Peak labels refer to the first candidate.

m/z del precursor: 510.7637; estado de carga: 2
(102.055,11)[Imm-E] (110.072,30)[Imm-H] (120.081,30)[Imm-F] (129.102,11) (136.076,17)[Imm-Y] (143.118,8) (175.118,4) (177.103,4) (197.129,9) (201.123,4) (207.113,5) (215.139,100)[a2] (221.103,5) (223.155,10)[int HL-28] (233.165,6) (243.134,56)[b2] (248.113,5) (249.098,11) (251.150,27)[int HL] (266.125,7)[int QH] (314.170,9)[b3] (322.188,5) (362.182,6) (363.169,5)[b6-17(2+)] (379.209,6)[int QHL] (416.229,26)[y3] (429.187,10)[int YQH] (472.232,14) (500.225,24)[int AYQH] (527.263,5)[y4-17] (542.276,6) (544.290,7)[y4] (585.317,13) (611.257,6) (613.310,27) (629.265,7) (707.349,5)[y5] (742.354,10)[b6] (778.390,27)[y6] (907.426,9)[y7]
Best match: LEAYQHLF - 99%
Mods: none; Calculated mass: 1019.5076 Da; Error: +5.1 ppm; Cleavages seen: 6 of 7; Order not shown by the fragments: L7-F8

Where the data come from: Species sampled: Homo sapiens. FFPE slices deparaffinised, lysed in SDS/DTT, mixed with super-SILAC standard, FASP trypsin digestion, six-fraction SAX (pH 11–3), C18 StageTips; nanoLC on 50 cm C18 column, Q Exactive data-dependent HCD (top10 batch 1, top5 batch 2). Experimental condition: material: formalin-fixed paraffin-embedded tumor tissue; clinical group: diffuse large B-cell lymphoma; mixed: patient tumor and super-SILAC cell line standard; extract: tryptic peptides, strong anion exchange fractionation. The experiment used HCD for fragmentation.